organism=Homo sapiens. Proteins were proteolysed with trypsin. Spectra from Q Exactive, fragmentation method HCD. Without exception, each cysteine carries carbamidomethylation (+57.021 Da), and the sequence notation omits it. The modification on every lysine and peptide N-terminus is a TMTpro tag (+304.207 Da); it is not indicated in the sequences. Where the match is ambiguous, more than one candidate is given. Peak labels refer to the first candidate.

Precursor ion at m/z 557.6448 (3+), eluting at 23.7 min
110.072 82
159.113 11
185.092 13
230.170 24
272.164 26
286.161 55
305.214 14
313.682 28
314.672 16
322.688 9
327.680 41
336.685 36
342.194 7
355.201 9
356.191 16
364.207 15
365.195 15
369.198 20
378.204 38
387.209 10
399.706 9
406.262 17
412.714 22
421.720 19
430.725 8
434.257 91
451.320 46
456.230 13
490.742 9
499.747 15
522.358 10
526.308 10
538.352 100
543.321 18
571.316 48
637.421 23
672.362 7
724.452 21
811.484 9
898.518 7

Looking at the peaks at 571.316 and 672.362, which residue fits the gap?
The spacing comes out at 101.046. That corresponds to threonine (T), residue mass 101.048.

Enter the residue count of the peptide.
The peptide is 10 residues long.

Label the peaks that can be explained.
110.072 is imm H, 286.161 is b(2)++, 305.214 is cleaved tag, 327.680 is b(3)-H2O++, 336.685 is b(3)++, 378.204 is b(4)-H2O++, 387.209 is b(4)++, 406.262 is a(1), 421.720 is b(5)-H2O++, 430.725 is b(5)++, 434.257 is b(1), 451.320 is y(1), 538.352 is y(2), 543.321 is a(2), 571.316 is b(2), 637.421 is y(3), 672.362 is b(3), 724.452 is y(4), 811.484 is y(5), 898.518 is y(6)

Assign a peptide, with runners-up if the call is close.
EHTTSSSVSK, 99%

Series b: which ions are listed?
b1, b2, b3, b4 and b5.